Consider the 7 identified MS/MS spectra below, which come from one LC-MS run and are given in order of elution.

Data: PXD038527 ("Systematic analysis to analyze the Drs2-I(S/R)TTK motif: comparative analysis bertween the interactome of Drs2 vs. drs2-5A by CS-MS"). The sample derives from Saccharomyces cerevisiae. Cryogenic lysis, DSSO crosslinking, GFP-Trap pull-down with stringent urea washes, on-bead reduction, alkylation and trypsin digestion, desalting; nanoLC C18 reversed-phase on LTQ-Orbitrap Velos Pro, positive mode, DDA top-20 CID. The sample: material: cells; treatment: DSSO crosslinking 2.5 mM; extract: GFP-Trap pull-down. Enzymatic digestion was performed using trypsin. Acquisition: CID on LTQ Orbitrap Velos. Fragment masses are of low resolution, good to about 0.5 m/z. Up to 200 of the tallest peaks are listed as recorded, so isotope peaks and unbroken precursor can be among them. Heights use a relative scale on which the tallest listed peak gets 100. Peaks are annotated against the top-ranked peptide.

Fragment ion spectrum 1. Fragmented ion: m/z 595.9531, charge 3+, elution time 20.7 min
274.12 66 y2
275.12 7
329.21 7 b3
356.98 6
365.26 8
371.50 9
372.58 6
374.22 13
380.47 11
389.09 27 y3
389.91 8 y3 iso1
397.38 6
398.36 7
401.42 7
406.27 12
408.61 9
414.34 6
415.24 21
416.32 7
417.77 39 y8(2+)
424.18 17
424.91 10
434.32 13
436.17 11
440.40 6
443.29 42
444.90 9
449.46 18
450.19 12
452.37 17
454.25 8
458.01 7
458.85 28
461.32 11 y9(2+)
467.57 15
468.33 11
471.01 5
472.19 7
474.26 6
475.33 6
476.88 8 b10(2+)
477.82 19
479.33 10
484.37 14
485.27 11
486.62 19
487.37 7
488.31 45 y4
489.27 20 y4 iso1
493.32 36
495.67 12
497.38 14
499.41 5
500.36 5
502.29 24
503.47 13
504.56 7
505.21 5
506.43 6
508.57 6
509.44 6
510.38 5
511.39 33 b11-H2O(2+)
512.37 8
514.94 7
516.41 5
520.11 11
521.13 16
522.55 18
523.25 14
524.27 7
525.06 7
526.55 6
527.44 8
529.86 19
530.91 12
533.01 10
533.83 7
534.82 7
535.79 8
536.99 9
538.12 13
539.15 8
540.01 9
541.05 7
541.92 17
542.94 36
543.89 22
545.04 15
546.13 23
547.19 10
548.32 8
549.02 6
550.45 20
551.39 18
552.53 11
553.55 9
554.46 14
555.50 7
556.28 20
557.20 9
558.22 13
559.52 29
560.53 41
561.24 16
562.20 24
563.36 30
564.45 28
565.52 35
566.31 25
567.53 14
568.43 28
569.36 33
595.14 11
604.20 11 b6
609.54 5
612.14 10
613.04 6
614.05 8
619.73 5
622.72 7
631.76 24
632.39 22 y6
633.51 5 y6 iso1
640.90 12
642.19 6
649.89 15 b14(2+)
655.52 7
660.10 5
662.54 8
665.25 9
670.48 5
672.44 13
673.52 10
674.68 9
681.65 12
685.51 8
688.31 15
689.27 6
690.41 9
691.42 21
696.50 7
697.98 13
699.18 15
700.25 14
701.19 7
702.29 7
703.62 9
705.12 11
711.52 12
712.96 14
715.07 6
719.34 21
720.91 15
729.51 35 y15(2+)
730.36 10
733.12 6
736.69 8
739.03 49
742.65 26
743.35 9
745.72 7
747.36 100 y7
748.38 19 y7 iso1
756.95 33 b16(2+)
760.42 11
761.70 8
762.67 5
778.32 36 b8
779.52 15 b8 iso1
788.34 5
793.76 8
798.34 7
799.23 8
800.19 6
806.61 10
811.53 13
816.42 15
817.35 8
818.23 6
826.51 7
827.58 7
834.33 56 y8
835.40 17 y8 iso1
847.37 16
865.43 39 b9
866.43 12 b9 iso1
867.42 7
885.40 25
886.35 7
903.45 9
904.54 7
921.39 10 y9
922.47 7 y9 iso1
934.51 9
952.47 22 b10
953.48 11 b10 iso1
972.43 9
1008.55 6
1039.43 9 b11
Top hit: KVTSSTSSSSSN(deam)GSVDVR
How sure: confident, 99%
Molecular formula: C69H120N22O33
Intensity explained: 26%
Cleavages seen: 10 of 17
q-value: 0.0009
Protein: Carboxypeptidase Y-deficient protein 8 (PEP8, P40335)
Location: 93-110
Species: Saccharomyces cerevisiae

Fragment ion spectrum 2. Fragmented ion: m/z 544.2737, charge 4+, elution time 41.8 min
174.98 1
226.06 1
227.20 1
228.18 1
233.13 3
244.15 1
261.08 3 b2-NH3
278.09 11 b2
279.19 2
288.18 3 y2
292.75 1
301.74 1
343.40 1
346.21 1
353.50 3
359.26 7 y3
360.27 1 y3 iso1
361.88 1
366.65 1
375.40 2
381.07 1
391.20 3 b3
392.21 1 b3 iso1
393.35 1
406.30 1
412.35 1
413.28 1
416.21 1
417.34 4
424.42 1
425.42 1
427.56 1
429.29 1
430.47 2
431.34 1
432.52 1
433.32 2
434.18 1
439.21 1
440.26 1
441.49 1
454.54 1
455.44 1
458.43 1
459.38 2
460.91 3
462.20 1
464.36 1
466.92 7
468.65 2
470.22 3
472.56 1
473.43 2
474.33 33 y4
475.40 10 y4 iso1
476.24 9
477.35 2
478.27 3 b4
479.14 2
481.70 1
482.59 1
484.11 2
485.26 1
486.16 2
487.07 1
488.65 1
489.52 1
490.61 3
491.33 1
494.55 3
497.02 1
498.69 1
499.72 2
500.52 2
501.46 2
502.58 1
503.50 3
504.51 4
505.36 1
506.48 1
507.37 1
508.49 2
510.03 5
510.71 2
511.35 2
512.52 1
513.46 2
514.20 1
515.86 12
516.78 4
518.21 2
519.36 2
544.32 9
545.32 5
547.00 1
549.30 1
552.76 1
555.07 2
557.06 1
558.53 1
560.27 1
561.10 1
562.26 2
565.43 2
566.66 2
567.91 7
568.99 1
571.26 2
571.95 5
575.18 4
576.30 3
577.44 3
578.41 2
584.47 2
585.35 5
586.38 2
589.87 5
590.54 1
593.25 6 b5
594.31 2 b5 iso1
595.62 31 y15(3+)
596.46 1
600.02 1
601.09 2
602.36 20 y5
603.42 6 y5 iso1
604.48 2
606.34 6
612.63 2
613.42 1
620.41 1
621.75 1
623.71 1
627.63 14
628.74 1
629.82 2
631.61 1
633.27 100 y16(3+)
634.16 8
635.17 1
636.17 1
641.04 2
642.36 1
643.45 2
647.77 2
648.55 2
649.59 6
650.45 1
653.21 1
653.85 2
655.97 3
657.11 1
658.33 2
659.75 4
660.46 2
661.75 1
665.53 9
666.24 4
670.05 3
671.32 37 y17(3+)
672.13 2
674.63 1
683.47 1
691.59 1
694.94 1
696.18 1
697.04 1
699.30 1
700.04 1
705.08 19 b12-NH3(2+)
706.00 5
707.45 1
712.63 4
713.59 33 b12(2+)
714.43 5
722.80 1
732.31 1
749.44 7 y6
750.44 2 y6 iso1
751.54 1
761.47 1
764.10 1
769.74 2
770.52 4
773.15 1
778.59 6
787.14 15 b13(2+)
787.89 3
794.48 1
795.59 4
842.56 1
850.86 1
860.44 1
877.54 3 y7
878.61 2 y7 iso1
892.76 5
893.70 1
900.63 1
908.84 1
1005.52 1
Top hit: YNISDSRPHVQQFQN(deam)AIR
How sure: fairly confident, 90%
Alternatives: YNISDSRPHVQQFQ(deam)NAIR (doubtful, 10%)
Too few site-determining ions to place the modification firmly.
Molecular formula: C94H144N30O30
Intensity explained: 49%
Cleavages seen: 11 of 17
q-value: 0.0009
Protein: Phospholipid-transporting ATPase DRS2 (DRS2, P39524)
Location: 1244-1261
Species: Saccharomyces cerevisiae

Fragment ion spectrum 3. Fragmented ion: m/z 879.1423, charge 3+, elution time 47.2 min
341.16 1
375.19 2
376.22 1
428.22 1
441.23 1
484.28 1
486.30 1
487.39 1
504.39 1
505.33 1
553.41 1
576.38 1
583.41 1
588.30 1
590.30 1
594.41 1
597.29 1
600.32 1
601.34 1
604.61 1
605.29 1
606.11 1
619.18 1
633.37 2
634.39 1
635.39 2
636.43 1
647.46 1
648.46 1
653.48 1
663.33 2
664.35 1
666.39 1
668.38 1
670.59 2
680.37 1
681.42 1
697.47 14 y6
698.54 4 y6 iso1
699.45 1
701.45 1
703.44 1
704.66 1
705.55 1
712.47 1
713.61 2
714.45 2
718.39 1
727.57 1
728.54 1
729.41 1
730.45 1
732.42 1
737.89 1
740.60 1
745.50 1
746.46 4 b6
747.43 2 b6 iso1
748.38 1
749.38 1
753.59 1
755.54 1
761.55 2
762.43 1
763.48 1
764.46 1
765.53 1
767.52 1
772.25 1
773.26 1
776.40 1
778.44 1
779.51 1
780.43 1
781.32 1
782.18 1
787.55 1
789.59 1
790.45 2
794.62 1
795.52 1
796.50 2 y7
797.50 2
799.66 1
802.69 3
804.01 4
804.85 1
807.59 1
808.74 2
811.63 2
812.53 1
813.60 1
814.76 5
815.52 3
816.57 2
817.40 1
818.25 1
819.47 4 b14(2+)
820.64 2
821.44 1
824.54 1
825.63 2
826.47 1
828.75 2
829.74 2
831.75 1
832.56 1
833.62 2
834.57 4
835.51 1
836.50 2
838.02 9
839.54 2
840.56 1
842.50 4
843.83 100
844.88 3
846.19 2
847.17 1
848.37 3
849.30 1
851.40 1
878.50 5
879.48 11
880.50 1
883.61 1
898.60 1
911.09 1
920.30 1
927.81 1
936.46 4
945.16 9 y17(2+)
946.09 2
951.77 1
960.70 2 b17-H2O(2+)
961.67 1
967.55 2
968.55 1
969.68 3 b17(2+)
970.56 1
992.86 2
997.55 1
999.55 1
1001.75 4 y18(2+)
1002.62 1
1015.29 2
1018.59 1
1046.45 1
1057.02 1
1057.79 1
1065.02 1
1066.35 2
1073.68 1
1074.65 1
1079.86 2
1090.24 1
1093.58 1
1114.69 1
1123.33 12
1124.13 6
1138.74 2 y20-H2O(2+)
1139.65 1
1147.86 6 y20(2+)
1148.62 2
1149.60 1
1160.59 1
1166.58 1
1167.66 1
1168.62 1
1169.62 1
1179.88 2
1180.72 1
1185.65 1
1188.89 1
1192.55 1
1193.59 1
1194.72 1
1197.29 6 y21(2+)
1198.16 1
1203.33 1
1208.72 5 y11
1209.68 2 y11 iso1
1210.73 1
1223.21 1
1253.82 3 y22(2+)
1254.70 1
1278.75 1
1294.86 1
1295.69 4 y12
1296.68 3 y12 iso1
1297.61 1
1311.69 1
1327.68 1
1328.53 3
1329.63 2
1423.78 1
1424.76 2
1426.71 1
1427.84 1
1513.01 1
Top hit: KLVYEIPTEHESPNNSVPLALQR isolated at M+1
How sure: fairly confident, 90%
Molecular formula: C117H188N32O37
Intensity explained: 18%
Cleavages seen: 10 of 22
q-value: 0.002
Protein: Ubiquitin carboxyl-terminal hydrolase 15 (UBP15, P50101)
Location: 231-253
Species: Saccharomyces cerevisiae

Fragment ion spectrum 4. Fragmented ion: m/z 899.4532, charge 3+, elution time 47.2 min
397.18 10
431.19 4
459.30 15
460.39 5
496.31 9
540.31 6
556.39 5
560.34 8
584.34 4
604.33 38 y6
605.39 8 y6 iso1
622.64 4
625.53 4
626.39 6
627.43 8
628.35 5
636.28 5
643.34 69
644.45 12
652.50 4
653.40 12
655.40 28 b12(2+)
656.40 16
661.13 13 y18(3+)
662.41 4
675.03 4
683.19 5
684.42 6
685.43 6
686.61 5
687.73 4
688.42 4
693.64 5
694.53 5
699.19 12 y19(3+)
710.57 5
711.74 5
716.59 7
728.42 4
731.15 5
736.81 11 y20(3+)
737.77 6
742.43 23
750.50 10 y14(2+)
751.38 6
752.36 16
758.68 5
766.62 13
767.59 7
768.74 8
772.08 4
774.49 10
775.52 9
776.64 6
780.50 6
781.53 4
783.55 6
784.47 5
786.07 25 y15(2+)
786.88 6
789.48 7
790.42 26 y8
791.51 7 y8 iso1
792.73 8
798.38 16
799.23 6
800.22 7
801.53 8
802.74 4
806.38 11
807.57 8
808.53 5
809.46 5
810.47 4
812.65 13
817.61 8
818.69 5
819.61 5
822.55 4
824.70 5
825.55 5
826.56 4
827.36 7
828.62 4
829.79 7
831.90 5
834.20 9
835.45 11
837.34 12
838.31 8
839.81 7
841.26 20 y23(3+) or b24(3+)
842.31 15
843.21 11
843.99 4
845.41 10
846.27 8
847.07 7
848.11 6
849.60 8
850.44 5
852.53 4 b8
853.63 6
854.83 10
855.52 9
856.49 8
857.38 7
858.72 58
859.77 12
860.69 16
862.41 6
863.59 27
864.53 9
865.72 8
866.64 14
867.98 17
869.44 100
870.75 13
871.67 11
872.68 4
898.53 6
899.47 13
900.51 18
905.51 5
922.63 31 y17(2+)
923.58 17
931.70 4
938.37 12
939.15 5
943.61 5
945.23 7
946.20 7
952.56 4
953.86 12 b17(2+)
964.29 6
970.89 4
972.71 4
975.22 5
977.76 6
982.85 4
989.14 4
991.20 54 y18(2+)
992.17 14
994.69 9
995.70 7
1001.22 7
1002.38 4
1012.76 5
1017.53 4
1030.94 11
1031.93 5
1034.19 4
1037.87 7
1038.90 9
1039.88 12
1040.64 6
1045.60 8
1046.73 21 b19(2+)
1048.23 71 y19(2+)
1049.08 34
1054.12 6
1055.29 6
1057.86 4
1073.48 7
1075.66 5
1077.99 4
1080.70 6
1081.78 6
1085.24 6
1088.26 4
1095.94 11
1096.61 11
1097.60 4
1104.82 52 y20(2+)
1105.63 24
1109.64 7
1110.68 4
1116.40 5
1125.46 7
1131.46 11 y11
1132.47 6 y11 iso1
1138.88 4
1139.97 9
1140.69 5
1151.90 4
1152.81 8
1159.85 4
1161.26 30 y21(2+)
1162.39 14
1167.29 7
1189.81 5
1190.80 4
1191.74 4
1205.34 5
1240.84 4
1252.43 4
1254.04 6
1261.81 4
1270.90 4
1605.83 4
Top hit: SSSILLNHC(cam)IALVRPEDADASSPSR isolated at M+1
How sure: confident, 98%
Molecular formula: C112H187N35O40S
Intensity explained: 24%
Cleavages seen: 11 of 24
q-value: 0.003
Protein: Protein ECM30 (ECM30, Q06673)
Location: 8-32
Species: Saccharomyces cerevisiae

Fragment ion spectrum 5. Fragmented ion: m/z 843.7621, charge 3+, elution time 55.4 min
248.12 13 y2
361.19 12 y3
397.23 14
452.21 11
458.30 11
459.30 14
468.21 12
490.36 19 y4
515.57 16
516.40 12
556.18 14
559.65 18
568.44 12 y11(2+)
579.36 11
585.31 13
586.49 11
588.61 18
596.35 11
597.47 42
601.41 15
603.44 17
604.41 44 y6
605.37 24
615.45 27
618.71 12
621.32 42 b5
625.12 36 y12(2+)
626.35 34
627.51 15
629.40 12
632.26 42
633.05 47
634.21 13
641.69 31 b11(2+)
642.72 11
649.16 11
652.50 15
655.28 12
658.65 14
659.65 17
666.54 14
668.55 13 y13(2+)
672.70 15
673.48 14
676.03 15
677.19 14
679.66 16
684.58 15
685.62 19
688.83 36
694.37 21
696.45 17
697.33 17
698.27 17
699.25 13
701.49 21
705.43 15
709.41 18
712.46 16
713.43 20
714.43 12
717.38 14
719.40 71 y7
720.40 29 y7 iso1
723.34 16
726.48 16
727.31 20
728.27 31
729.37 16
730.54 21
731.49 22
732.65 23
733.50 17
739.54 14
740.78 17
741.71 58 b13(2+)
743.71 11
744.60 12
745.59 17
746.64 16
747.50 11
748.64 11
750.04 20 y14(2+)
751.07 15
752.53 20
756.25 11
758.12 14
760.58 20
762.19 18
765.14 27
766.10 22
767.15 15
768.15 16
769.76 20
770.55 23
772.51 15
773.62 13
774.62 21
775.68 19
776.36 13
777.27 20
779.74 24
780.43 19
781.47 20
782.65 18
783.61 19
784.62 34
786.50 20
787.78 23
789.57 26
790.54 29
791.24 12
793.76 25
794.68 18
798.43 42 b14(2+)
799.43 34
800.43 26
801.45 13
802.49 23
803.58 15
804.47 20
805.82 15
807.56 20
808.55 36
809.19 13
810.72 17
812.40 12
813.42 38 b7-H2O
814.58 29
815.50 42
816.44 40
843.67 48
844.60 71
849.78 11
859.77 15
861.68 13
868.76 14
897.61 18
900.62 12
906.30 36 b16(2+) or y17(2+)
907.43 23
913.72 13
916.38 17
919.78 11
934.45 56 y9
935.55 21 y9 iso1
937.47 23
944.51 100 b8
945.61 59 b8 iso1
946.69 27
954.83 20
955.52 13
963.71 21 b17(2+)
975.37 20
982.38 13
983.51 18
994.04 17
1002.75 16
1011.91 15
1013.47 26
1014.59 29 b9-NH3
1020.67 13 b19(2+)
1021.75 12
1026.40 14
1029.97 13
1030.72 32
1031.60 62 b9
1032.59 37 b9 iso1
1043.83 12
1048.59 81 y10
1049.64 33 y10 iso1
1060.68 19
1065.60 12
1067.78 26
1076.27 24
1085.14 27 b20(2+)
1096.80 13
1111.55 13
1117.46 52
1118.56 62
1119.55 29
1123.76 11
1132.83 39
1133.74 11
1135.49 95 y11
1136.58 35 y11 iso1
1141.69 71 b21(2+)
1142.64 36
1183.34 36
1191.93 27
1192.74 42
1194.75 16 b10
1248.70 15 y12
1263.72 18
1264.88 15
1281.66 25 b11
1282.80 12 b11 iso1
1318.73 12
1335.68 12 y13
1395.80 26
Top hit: TDYKLPLISYSLSNTNN(deam)GGEITK
How sure: fairly confident, 95%
Molecular formula: C111H177N27O40
Intensity explained: 29%
Cleavages seen: 13 of 22
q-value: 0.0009
Protein: Rho-GTPase-activating protein RGD2 (RGD2, P43556)
Location: 220-242
Species: Saccharomyces cerevisiae

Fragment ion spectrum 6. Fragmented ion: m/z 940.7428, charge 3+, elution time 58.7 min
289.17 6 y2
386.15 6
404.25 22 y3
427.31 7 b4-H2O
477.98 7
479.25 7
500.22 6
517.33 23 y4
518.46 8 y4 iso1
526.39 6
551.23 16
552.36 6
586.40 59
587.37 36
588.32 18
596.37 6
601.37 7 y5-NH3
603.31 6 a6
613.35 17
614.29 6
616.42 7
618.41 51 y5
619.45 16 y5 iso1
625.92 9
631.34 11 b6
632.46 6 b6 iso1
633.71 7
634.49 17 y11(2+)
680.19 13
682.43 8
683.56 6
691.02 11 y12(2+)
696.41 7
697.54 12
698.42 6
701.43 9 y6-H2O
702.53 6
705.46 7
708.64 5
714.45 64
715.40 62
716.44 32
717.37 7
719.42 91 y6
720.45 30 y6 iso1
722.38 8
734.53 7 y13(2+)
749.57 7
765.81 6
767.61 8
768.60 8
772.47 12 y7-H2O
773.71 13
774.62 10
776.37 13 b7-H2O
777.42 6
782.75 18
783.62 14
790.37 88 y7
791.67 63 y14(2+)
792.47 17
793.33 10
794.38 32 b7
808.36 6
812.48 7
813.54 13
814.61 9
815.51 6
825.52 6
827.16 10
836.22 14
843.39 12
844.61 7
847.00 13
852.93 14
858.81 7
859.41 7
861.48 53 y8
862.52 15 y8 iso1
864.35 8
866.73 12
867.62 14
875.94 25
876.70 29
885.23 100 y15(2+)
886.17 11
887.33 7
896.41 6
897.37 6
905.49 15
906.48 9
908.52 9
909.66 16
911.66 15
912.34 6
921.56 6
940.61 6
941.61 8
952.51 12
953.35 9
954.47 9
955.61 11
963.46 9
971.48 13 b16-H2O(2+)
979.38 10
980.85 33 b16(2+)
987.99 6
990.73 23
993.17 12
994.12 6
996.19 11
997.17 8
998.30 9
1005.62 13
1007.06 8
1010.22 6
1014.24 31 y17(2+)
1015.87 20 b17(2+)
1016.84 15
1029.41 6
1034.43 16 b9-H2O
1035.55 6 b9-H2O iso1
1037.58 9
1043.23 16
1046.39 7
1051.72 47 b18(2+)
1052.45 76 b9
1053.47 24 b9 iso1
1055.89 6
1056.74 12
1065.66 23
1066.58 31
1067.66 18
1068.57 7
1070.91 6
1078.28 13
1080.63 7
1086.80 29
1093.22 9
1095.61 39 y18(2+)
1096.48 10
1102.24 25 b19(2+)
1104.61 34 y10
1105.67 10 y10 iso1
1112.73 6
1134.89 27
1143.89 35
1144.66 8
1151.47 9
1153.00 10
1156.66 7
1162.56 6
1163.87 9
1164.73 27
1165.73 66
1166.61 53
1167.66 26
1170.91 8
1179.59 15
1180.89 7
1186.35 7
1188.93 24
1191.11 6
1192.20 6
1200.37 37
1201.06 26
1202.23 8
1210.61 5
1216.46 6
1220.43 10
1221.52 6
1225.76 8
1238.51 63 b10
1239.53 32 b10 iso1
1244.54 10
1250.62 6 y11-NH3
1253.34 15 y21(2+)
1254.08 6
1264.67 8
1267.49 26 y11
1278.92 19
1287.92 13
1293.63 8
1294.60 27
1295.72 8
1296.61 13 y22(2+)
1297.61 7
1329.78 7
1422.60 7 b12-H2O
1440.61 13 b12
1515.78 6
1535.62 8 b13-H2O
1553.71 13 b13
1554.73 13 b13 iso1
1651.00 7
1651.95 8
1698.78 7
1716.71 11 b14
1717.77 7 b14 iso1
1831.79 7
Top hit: DISEGEYEEWN(deam)SIYNEAATTLDNR
How sure: fairly confident, 95%
Molecular formula: C120H174N30O49
Intensity explained: 40%
Cleavages seen: 17 of 23
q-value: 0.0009
Protein: Phospholipid-transporting ATPase DRS2 (DRS2, P39524)
Location: 763-786
Species: Saccharomyces cerevisiae

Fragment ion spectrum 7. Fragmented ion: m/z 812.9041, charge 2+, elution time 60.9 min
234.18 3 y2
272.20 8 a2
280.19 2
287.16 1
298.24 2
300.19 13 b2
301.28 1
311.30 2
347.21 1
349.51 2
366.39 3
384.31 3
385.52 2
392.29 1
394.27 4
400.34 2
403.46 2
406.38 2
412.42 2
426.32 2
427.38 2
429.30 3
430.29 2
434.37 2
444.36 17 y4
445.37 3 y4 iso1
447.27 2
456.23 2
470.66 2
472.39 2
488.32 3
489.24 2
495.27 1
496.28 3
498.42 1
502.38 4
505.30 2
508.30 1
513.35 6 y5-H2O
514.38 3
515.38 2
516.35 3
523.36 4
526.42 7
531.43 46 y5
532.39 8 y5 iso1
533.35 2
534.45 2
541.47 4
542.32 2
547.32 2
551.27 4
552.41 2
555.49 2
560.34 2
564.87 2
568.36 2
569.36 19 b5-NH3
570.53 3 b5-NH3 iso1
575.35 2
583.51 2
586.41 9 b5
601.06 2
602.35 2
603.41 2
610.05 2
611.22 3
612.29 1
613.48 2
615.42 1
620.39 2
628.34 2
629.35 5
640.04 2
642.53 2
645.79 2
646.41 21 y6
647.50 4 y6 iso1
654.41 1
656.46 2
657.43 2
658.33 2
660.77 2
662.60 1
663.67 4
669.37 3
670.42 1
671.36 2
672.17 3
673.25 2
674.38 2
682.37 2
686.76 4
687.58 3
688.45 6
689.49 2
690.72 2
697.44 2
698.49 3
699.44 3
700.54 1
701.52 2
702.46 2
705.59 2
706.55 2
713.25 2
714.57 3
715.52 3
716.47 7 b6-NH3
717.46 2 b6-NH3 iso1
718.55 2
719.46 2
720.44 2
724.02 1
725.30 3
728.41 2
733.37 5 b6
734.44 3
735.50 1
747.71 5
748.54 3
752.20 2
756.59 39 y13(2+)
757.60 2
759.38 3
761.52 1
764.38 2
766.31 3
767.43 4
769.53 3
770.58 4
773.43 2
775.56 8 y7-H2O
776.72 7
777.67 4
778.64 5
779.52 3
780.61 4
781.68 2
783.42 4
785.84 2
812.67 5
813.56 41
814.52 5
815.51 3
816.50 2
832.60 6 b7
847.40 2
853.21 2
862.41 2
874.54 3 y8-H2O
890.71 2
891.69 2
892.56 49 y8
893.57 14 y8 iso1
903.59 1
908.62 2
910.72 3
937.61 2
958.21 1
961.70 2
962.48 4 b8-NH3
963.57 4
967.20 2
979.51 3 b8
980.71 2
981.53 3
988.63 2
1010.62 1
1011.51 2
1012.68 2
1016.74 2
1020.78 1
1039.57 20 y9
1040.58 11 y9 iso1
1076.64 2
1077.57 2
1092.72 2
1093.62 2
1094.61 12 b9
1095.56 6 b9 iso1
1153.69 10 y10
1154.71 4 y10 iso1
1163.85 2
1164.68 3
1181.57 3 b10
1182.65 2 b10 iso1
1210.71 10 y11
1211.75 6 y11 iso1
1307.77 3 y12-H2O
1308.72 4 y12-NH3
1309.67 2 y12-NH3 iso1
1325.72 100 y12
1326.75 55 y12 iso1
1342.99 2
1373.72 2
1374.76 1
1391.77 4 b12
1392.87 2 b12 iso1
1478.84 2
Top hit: LWN(deam)GNFVFDSPISK
How sure: fairly confident, 95%
Molecular formula: C77H109N17O22
Intensity explained: 57%
Cleavages seen: 11 of 13
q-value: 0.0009
Protein: Chitin synthase 1 (CHS1, P08004)
Location: 380-393
Species: Saccharomyces cerevisiae